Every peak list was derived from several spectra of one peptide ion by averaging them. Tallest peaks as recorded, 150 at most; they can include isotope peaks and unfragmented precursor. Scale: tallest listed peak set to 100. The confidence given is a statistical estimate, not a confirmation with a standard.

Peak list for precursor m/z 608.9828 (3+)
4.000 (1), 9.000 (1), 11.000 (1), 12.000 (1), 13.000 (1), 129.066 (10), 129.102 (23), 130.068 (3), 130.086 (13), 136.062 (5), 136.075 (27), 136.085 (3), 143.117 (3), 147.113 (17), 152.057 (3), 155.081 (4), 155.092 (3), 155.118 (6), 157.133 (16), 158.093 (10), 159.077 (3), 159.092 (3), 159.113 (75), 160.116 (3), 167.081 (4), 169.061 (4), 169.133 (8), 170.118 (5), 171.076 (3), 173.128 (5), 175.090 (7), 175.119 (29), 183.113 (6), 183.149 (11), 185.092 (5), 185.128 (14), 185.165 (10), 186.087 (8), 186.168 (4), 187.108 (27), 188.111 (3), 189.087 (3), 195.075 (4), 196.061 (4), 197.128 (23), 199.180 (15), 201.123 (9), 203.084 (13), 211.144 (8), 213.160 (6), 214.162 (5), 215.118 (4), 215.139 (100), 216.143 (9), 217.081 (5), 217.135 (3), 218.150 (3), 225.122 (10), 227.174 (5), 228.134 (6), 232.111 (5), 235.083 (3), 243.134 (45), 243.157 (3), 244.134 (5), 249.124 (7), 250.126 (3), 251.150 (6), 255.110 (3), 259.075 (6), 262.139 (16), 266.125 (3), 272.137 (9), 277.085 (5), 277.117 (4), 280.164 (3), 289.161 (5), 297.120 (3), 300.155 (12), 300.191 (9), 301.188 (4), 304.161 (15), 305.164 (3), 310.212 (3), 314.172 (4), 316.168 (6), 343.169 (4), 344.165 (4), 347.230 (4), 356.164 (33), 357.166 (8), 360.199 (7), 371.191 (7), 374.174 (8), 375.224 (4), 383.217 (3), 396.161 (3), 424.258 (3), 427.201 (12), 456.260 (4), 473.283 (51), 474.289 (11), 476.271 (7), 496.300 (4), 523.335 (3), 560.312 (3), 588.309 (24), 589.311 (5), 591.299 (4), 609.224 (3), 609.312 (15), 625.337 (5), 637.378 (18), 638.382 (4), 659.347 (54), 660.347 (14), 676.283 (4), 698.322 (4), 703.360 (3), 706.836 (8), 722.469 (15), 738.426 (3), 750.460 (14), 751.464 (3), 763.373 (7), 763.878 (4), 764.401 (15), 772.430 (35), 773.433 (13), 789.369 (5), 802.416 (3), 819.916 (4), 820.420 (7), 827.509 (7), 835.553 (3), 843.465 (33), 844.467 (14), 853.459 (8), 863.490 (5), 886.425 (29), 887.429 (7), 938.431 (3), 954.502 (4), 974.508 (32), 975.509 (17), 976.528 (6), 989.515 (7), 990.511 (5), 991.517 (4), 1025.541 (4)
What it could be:
1. SVLLGDNHGLDIDTLDK (firm, 99%)
Modifications: none | Intensity explained: 17% | Bond coverage: 9 of 16 | Residues the ladder does not order: S1-V2, G5-H8, G9-I12
Assignments: 147.113 y1, 262.139 y2, 375.224 y3, 476.271 y4, 591.299 y5, 989.515 y9, 706.836 y13++, 763.373 y14++, 819.916 y15++, 187.108 b2, 300.191 b3, 129.102 y1-H2O, 130.086 y1-NH3, 698.322 y13-NH3++, 159.113 a2, 160.116 a2 iso1, 188.111 b2 iso1, 763.878 y14++ iso1, 820.420 y15++ iso1, 990.511 y9 iso1, 991.517 y9 iso2

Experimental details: Source species: Escherichia coli. Peptide fragmentation: HCD.